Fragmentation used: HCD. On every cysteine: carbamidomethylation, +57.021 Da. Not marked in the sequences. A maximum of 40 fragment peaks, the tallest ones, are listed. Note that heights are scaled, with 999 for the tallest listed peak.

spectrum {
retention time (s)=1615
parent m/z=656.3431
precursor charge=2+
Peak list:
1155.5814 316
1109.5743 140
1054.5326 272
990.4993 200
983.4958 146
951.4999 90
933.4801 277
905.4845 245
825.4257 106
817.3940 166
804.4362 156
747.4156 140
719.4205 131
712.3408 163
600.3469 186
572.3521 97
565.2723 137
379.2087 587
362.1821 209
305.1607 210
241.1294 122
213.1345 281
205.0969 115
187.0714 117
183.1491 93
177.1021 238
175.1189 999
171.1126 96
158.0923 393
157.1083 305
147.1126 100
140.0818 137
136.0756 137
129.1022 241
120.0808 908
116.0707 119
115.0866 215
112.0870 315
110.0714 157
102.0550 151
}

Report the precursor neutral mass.
With 1.00728 as the proton mass, (m/z − 1.00728) × 2 = 1310.672 Da.

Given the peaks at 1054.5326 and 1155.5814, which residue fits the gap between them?
The difference is 101.0488, which corresponds to threonine (T), residue mass 101.0477.

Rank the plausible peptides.
RTAGTLFGEGFR [99%]

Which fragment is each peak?
102.0550 immonium E, 112.0870 immonium R-NH3, 120.0808 immonium F, 157.1083 y1-H2O, 158.0923 y1-NH3, 175.1189 y1, 177.1021 int(FG-CO), 187.0714 int(GE), 205.0969 int(FG), 241.1294 b2-NH3, 305.1607 y2-NH3, 362.1821 y3-NH3, 379.2087 y3, 565.2723 y5, 572.3521 a6, 600.3469 b6, 712.3408 y6, 719.4205 a7, 747.4156 b7, 804.4362 b8, 825.4257 y7, 905.4845 a9, 933.4801 b9, 983.4958 y9, 990.4993 b10, 1054.5326 y10, 1155.5814 y11

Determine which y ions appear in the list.
y1, y3, y5, y6, y7, y9, y10 and y11.

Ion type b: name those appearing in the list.
b6, b7, b8, b9 and b10.

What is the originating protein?
ATPase family AAA domain-containing protein 3A (ATAD3A, Q9NVI7), residues 227 to 238; number of other genes with the same peptide: 1.

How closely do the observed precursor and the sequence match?
The calculated m/z equals 656.3438; accordingly, the error equals -1.1 ppm.